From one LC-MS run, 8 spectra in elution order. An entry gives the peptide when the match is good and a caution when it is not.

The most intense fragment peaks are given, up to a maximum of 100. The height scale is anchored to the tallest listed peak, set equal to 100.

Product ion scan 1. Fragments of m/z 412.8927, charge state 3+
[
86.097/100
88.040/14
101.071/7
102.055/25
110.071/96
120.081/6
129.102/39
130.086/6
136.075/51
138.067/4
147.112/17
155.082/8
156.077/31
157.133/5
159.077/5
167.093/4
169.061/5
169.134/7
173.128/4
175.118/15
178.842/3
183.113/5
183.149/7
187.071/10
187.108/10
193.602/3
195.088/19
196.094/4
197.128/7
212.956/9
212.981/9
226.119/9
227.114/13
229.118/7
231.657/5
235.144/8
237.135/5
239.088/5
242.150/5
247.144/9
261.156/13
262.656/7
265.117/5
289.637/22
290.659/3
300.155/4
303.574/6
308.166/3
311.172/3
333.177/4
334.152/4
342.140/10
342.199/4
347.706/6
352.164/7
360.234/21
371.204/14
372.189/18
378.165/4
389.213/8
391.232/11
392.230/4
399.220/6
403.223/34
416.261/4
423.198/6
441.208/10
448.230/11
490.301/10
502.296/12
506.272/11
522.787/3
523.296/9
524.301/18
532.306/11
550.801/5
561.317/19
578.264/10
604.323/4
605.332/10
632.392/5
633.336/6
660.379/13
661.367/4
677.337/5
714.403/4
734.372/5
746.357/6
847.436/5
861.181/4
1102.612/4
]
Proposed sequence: KVYVDELQNK via the M+1 peak
Probability correct: 95%
Marked peaks: imm(L/I) 86.097; imm(Y) 136.075; y1-H2O+ 129.102; imm(E) 102.055; y3-NH3+ 372.189; y1+ 147.112; y3-H2O+ 371.204; imm(D) 88.040; y2+ 261.156; y4+ 502.296; b3+ 391.232; b4+ 490.301; b5+ 605.332; y3+ 389.213; imm(Q) 101.071; y1-NH3+ 130.086; y6+ 746.357; b6+ 734.372; int YVD 378.165

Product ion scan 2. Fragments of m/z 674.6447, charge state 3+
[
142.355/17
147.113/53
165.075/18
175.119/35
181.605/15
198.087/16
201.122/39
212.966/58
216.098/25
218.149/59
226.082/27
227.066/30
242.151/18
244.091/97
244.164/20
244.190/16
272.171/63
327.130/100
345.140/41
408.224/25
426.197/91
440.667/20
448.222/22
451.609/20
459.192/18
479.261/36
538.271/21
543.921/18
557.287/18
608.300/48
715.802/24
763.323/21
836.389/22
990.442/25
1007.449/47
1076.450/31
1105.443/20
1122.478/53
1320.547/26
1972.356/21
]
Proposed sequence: DQTVIQNTDGNNNEAW(+3.99)AK
Probability correct: 90%
Marked peaks: b3-H2O+ 327.130; b2+ 244.091; b4-H2O+ 426.197; y2+ 218.149; y1+ 147.113; y10+ 1122.478; y5+ 608.300; y9+ 1007.449; b3+ 345.140; y2-NH3+ 201.122; y4+ 479.261; b2-NH3+ 227.066; b2-H2O+ 226.082; y12-NH3+ 1320.547; a2+ 216.098; y3+ 408.224; y7+ 836.389; y10-NH3+ 1105.443; b5+ 557.287; int IQ 242.151

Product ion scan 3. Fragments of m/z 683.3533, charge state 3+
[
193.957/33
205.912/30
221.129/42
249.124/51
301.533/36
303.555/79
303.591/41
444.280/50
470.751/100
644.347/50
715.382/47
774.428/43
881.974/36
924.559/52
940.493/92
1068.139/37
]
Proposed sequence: QSGTPPGTGAPGVPGAAGLGGAGGR via the M+1 peak
Probability correct: 60%
Marked peaks: y12++ 470.751; y12+ 940.493; y8+ 644.347; y9+ 715.382

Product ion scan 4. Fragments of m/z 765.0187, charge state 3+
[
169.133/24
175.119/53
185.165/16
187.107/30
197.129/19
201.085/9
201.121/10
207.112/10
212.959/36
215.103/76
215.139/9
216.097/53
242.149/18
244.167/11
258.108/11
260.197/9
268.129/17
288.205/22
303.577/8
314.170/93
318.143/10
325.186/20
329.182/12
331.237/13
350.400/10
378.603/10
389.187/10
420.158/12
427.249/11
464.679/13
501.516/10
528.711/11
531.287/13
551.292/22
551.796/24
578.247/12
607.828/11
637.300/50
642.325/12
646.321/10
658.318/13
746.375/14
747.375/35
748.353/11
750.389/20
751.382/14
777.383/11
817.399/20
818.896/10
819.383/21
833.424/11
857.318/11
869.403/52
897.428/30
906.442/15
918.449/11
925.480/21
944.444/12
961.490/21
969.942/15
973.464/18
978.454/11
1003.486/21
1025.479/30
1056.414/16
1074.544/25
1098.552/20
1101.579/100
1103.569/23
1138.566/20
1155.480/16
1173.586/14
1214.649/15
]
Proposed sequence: MPYSGM(+31.99)TGAQVIQM(+15.99)LGQNYR
Probability correct: 20%
Other possibilities: M(+31.99)PYSGMTGAQVIQM(+15.99)LGQNYR, probability 15%
The site of the modification is ambiguous.
Marked peaks under the best match: y1+ 175.119; y5+ 637.300; y13++ 747.375; y8+ 1025.479; y7+ 897.428; y8-CH4SO+ 961.490; y6+ 750.389; y9+ 1138.566; b10+ 1056.414; b11+ 1155.480; y7-CH4SO+ 833.424; b8+ 857.318

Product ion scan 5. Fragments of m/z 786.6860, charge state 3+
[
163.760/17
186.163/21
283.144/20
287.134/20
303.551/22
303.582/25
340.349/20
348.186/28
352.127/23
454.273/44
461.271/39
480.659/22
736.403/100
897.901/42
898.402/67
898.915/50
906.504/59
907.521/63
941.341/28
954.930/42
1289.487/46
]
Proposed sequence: ATNYNPSSESTDYGIFQINSK + a sodium ion in place of a proton (+21.982 Da) (site open)
Probability correct: 40%
Marked peaks: y6+ 736.403; y16++ iso1 898.402; y8+ 906.504; b12+ 1289.487; y16++ 897.901; y17++ 954.930; y4+ 461.271; y3+ 348.186; b3+ 287.134

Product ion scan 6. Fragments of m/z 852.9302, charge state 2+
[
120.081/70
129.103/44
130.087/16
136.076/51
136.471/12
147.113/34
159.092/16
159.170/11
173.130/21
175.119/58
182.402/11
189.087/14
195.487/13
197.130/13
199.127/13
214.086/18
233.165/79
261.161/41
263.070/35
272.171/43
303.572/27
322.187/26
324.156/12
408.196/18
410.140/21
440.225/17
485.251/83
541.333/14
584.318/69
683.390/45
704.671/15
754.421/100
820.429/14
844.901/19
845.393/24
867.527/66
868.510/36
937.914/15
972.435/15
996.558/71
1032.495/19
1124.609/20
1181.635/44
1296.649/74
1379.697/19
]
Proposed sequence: LFM(+15.99)DGQEIAVVYFR via the M+1 peak
Probability correct: 99%
Marked peaks: y6+ 754.421; y3+ 485.251; a2+ 233.165; y11+ 1296.649; y8+ 996.558; imm(F) 120.081; y4+ 584.318; y1+ 175.119; imm(Y) 136.076; y5+ 683.390; y10+ 1181.635; b2+ 261.161; int M(+15.99)D 263.070; y2+ 322.187; int FM(+15.99)D 410.140; y9+ 1124.609; y12-CH4SO+ 1379.697; b3+ 408.196; parent-CH4SO++ 820.429

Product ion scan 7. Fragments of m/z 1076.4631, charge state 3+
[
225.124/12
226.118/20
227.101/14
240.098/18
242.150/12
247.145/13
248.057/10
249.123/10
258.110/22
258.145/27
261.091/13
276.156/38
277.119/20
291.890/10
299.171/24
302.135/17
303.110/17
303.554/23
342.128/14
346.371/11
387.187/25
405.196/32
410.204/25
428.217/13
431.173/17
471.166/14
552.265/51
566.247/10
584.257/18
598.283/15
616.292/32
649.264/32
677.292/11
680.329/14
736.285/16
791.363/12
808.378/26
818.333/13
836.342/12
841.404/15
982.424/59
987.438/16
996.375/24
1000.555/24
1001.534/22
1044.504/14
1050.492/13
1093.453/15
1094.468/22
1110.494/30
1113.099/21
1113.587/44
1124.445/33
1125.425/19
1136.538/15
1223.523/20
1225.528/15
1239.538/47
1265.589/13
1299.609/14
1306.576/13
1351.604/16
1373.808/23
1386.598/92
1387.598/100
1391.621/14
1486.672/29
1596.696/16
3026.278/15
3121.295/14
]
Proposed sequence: ELGQSTPQYMESMEQ(+0.98)VFEQC(+71.04)QQFEEK via the M+2 peak
Probability correct: 45%
Other possibilities: ELGQSTPQYMESMEQVFEQC(+71.04)QQFEEK via the M+3 peak, probability 30%; ELGQSTPQ(+0.98)YMESMEQVFEQC(+71.04)QQFEEK via the M+2 peak, probability 10%
A deamidated peptide is hard to tell from a heavier isotope of the unmodified one.
Marked peaks under the best match: y10+ iso1 1387.598; y10+ 1386.598; y7+ 982.424; y4+ 552.265; y9+ 1239.538; y2+ 276.156; int PQYME 649.264; y3+ 405.196; b6+ 616.292; y8+ 1110.494; y2-H2O+ 258.145; y6+ 808.378; y3-H2O+ 387.187; b4-H2O+ 410.204; int LGQ 299.171; int EQ 258.110; int FE 277.119; int PQ 226.118; int EQ-H2O 240.098; int QC(+71.04)Q 431.173; int QC(+71.04) 303.110; y12-H2O+ 1596.696; b9-NH3+ 987.438; b12+ 1351.604; b8+ 841.404; b6-H2O+ 598.283; y8-NH3+ 1093.453; y5+ 680.329; b4+ 428.217; int ME 261.091; int VF 247.145; b2-H2O+ 225.124; y6-NH3+ 791.363; int FE-CO 249.123

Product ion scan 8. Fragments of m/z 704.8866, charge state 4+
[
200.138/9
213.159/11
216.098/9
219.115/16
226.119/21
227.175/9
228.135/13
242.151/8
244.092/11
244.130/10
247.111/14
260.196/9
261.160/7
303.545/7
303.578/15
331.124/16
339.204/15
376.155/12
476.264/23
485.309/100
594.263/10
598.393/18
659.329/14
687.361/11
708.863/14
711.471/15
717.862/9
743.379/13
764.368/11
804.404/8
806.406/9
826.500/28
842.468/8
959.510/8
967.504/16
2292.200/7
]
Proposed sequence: M(+15.99)VEFAGLQDKVTVVLGASQDIIPQLK via the M+1 peak
Probability correct: 85%
Marked peaks: y4+ 485.309; y7+ 826.500; int PQ 226.119; y5+ 598.393; int SQD 331.124; a2+ 219.115; int IPQ 339.204; y6+ 711.471; b12-H2O++ 659.329; b13-H2O++ 708.863; b2+ 247.111; b3+ 376.155; int QD 244.092; b7+ 764.368; int VL 213.159; int DK 244.130; b5+ 594.263; int II 227.175; y2+ 260.196; b13++ 717.862; int SQ 216.098; int LQ 242.151

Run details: The sample material stems from Bos taurus. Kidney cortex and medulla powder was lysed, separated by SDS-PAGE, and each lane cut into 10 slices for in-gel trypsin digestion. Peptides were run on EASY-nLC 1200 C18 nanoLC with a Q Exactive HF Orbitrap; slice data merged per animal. Sample conditions: strain: German Holstein; material: kidney cortex and medulla; medium: total mixed ration, 15% crude protein. Digestion enzyme: trypsin. Instrument of acquisition: Q Exactive HF.